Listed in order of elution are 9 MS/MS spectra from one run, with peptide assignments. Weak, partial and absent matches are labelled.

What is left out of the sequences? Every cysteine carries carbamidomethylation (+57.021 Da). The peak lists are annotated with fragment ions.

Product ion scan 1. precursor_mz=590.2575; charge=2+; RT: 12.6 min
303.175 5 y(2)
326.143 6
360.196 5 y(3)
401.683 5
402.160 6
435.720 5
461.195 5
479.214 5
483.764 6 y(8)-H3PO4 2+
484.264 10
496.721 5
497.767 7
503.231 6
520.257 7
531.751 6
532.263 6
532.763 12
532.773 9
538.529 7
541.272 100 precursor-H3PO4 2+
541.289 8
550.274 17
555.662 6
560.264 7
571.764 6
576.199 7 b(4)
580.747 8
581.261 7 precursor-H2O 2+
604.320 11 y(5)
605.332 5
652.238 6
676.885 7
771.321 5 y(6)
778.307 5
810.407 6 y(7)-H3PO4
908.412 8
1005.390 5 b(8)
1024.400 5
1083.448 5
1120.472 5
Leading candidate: DRHS[Phospho]PFGQR
Probability: 0.99
Molecular formula: C46H71N18O17P

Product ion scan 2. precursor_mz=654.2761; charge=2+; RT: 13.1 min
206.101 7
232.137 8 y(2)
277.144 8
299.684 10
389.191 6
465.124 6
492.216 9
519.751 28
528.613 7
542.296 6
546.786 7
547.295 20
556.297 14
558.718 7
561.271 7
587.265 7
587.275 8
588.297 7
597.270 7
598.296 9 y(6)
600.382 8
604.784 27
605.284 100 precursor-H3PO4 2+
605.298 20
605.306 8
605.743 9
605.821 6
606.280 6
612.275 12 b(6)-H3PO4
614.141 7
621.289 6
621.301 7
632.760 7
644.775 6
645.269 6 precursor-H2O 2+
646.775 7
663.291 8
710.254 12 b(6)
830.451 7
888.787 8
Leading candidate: RGDS[Phospho]VDGPPDGR
Probability: 0.60
Other candidates: something unlisted (0.40)

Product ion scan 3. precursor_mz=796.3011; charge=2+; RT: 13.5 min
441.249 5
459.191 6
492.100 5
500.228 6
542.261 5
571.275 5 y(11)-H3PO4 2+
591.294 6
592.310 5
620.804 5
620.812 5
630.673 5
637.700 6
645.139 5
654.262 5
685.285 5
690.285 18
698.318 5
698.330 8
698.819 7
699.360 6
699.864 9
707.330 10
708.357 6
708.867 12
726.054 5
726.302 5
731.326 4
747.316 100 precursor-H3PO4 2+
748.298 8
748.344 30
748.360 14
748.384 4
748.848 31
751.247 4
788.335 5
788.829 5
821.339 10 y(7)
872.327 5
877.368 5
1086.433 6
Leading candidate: AGGS[Phospho]PASYHGSTS[Phospho]PR
Probability: 0.20
Other candidates: AGGSPASY[Phospho]HGSTS[Phospho]PR (0.15); AGGS[Phospho]PASYHGS[Phospho]TSPR (0.05); AGGSPASY[Phospho]HGS[Phospho]TSPR (0.05); something unlisted (0.55)
Same sequence; the site is what is uncertain.

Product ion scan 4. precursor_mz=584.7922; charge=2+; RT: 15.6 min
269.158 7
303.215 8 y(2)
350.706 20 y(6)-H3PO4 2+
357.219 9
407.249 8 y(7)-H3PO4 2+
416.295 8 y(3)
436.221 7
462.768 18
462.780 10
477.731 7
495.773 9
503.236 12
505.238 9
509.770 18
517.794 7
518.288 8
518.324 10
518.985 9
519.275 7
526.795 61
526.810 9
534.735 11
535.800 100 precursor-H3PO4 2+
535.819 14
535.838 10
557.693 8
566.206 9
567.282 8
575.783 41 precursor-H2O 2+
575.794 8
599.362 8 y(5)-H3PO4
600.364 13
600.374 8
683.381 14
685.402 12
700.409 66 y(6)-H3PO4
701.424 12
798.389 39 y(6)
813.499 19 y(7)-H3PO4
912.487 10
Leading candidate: EQLTNS[Phospho]IRK
Probability: 0.95
Molecular formula: C45H82N15O19P

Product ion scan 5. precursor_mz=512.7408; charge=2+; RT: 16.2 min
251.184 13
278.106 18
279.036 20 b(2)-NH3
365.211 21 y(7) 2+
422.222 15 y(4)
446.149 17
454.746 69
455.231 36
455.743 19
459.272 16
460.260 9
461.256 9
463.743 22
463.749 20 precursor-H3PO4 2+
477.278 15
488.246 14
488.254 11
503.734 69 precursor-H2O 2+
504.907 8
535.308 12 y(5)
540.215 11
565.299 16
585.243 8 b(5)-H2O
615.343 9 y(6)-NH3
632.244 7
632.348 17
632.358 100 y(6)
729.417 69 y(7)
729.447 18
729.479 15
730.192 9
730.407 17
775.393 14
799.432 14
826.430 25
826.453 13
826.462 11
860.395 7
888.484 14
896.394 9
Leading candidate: QS[Phospho]PPISTSK
Probability: 0.99
Molecular formula: C40H70N11O18P

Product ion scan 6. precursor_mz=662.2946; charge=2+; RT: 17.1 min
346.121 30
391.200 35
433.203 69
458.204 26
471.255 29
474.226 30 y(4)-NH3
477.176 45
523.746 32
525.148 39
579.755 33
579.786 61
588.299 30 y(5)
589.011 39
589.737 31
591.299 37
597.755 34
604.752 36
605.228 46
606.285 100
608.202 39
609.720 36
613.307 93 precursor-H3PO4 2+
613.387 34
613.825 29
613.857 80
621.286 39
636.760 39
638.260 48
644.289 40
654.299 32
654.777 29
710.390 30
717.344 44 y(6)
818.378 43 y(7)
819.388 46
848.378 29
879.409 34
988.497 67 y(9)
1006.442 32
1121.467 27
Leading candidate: S[Phospho]PAAVTEPETNK
Probability: 0.90
Molecular formula: C52H87N14O24P

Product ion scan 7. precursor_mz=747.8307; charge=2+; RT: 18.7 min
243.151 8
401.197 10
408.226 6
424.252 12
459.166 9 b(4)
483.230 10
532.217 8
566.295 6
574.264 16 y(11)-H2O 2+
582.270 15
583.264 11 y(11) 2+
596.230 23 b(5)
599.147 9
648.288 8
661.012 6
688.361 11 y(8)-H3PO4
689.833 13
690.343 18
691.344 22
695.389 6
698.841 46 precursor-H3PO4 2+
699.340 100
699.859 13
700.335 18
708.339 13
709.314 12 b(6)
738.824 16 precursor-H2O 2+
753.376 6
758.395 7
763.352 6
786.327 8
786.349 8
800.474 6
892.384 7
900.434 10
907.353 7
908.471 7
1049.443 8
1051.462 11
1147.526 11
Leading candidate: AEEEHLS[Phospho]SSGGLAK
Probability: 0.50
Other candidates: AEEEHLSS[Phospho]SGGLAK (0.20); AEEEHLSSS[Phospho]GGLAK (0.20)
Same sequence; the site is what is uncertain.

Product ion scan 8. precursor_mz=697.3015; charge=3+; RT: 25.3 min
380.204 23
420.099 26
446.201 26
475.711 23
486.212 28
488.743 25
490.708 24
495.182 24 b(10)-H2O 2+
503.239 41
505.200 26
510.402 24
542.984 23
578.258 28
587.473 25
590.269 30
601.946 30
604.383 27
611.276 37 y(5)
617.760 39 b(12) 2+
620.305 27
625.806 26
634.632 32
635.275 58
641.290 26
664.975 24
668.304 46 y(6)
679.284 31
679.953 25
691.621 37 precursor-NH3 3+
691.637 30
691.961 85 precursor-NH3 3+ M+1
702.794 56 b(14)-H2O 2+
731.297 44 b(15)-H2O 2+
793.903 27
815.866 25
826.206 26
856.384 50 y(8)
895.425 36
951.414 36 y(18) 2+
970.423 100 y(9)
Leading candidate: STPSHGS[Phospho]VSSLNSTGSLS[Phospho]PK
Probability: 0.30
Other candidates: STPSHGSVS[Phospho]SLNSTGSLS[Phospho]PK (0.30); STPSHGSVSS[Phospho]LNSTGSLS[Phospho]PK (0.10); something unlisted (0.30)
Same sequence; the site is what is uncertain.

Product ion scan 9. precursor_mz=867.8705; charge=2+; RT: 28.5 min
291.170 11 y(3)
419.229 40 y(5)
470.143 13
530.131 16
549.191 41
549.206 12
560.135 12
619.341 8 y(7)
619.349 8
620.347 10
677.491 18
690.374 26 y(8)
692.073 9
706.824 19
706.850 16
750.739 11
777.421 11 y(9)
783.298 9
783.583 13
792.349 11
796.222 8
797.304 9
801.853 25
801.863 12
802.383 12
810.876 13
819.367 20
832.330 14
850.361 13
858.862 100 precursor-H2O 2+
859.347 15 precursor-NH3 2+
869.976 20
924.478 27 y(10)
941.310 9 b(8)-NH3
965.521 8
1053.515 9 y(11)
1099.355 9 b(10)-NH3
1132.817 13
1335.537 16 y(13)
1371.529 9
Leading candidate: QPSSDS[Phospho]EFSASLAGSGK
Probability: 0.60
Other candidates: QPSS[Phospho]DSEFSASLAGSGK (0.20); QPS[Phospho]SDSEFSASLAGSGK (0.15)
Same sequence; the site is what is uncertain.

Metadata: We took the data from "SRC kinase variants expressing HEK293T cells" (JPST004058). Organism of origin: Homo sapiens. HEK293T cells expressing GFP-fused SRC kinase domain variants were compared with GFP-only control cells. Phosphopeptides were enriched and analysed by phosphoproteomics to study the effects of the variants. Conditions of this sample: strain: HEK293T; material: cell lysate; extract: TiO2 phosphopeptide enrichment; genotype: GFP only (control). Digestion was done with trypsin.